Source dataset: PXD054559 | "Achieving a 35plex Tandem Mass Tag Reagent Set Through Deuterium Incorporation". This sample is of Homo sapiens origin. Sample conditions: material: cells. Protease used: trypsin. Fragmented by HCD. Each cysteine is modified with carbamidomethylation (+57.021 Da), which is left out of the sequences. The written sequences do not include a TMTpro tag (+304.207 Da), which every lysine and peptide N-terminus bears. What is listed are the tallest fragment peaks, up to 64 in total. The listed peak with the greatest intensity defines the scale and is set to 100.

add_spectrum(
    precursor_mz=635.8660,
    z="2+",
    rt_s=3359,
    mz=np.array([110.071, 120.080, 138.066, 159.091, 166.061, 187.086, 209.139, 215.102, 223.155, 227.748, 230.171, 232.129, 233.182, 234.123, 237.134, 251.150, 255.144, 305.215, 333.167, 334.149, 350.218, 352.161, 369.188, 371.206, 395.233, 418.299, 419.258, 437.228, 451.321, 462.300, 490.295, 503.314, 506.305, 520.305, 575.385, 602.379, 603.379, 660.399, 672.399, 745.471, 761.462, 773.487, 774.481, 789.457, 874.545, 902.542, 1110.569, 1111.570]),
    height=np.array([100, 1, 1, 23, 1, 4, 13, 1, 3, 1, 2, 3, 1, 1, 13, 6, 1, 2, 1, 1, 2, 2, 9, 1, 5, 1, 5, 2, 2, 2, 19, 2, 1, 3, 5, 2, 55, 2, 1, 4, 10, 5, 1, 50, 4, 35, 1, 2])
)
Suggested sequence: NALWLHVN, probability 99%
PTMs: only the fixed ones; Monoisotopic mass: 1269.7154 Da; Error: +1.6 ppm; Share of listed intensity explained: 89%; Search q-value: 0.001; Protein match: Proline-serine-threonine phosphatase-interacting protein 2 (PSTPIP2, Q9H939); Position in protein: 229-236; Organism: Homo sapiens; Precursor neutral mass: 1269.717 Da
Annotated peaks: y2 232.129; y3 369.188; b1 419.258; b2 490.295; b3 603.379; b4 789.457; b5 902.542; b6^2 520.305; y2-NH3 215.102; y3-NH3 352.161; a2 462.300; a3 575.385; a4 761.462; a5 874.545; HV-CO internal 209.139; LH-CO internal 223.155; HV internal 237.134; LH internal 251.150; LHV internal 350.218; ALW internal 371.206; WLH internal 437.228; H immonium 110.071; W immonium 159.091; cleaved tag 305.215